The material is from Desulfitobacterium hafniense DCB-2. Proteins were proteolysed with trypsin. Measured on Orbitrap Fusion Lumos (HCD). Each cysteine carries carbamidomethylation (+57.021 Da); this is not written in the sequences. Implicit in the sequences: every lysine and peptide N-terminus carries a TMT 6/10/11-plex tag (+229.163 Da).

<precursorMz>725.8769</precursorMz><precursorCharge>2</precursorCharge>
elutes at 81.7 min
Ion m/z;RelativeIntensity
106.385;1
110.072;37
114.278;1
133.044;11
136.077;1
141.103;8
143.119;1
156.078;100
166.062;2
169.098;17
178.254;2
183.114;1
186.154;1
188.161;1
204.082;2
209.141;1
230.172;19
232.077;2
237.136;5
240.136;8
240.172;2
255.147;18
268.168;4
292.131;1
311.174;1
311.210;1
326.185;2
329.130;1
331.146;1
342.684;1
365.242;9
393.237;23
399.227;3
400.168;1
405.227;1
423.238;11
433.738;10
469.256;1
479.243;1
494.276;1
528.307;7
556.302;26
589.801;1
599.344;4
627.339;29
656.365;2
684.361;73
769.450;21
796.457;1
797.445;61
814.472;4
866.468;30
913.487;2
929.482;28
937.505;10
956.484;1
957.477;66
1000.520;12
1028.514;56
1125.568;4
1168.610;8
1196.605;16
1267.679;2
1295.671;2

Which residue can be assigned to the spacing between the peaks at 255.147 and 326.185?
Gap of 71.038 observed, consistent with residue mass 71.037 for alanine (A).

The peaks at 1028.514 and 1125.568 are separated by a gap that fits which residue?
The gap comes to 97.054. The residue that fits is proline (P), residue mass 97.053.

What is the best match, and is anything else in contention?
YYAGLCAPAVH
Assignment confidence: near certain
Runners-up: none close

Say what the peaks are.
156.078 y1; 255.147 y2; 326.185 y3; 423.238 y4; 494.276 y5; 393.237 b1; 556.302 b2; 627.339 b3; 684.361 b4; 797.445 b5; 957.477 b6; 1028.514 b7; 1125.568 b8; 1196.605 b9; 1295.671 b10; 237.136 y2-H2O; 405.227 y4-H2O; 365.242 a1; 528.307 a2; 599.344 a3; 656.365 a4; 769.450 a5; 929.482 a6; 1000.520 a7; 1168.610 a9; 1267.679 a10; 141.103 int(AP-CO); 169.098 int(AP); 204.082 int(CA-CO); 232.077 int(CA); 240.136 int(APA); 268.168 int(PAV); 292.131 int(YAG); 329.130 int(CAP); 331.146 int(GLC); 400.168 int(CAPA); 110.072 immonium H; 133.044 immonium C(cam); 136.077 immonium Y; 230.172 cleaved tag

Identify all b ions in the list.
b1, b2, b3, b4, b5, b6, b7, b8, b9 and b10.

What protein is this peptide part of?
Urocanate reductase (Dhaf_4309, B8FUP4), residues 410 to 420.